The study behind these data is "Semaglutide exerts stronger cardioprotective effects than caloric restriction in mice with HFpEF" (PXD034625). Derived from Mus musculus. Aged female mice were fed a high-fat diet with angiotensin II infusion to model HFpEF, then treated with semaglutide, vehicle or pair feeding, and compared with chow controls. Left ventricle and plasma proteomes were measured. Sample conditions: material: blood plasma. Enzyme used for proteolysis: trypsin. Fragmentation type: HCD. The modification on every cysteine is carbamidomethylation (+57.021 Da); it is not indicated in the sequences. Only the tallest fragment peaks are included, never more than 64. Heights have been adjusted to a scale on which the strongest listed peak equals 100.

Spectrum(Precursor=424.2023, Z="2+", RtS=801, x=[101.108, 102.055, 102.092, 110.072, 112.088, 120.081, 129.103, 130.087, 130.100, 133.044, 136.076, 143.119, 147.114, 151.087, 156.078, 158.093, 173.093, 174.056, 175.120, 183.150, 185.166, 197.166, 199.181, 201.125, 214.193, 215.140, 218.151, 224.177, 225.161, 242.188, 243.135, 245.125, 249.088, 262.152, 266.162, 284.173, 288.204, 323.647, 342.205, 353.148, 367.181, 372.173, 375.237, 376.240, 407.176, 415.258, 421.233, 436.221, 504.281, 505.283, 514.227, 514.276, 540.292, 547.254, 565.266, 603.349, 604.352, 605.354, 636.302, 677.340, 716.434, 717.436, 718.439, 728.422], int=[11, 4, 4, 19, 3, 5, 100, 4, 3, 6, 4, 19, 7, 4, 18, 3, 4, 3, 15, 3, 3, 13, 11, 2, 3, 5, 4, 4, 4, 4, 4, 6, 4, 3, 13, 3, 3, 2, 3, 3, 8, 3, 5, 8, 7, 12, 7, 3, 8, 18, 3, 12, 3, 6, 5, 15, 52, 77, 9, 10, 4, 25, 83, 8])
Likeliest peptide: NPAEW[+31.9898]AK (uncertain)
Annotated peaks:
m/z 129.103: y1-H2O
m/z 101.108: immonium K
m/z 636.302: y5
m/z 367.181: y6++
m/z 147.114: y1
m/z 547.254: y4-H2O
m/z 565.266: y4
m/z 130.087: y1-NH3
m/z 102.055: immonium E
m/z 218.151: y2
m/z 436.221: y3
m/z 201.125: y2-NH3